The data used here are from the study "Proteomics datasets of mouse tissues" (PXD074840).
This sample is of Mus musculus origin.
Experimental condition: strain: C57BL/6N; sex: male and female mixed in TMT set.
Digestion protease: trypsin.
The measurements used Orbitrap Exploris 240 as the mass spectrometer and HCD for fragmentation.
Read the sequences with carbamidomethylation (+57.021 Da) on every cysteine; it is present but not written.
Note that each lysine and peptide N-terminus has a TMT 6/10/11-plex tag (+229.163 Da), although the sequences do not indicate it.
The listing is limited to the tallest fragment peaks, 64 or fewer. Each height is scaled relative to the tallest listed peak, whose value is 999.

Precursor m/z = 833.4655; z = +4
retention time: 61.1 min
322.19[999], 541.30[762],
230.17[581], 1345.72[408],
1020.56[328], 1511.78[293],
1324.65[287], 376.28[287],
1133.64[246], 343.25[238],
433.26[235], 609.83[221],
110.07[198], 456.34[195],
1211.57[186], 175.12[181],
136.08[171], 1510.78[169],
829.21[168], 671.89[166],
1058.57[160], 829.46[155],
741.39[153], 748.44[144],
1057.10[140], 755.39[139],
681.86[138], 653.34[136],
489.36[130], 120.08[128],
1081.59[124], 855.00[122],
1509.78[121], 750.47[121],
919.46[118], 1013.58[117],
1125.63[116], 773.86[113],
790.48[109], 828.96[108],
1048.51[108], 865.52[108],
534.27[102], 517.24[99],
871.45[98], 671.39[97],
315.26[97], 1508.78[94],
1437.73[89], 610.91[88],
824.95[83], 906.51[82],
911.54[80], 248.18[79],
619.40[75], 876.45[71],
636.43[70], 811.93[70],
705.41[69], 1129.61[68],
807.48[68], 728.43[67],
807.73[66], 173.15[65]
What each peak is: b5++ (541.30) | whole tag (230.17) | b9 iso2 (1511.78) | y1 (376.28) | b3++ (433.26) | b6++ (609.83) | imm. H (110.07) | imm. Y (136.08) | b9 iso1 (1510.78) | parent-NH3++++ (829.21) | parent-NH3++++ iso1 (829.46) | y14++ (1057.10) | b9++ (755.39) | b8++ (681.86) | b7++ (653.34) | y2 (489.36) | imm. F (120.08) | b5 (1081.59) | y10++ (855.00) | b9 (1509.78) | y4 (750.47) | y13++ (1013.58) | y15++ (1125.63) | y9++ (790.48) | parent-H2O++++ (828.96) | b3 (865.52) | y6++ (610.91) | y11++ (911.54) | y3-NH3 (619.40) | b11++ (876.45) | y3 (636.43) | b10++ (811.93)
Best hit: KYDTDHSGFIETEELKNFLK
Est. probability: 99%
Could also be: -
Mods: only the fixed ones; Molecular formula: C141[13C]16H244N30[15N]4O44; Precursor mass error: +0.3 ppm; Backbone bonds with an ion: 13 of 19; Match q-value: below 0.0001; From protein: Calbindin (Calb1, P12658); Taxon: Mus musculus; Neutral mass: 3329.833 Da; Order taken from the database: K1-D3, T4-D5, T12-E14, L15-K16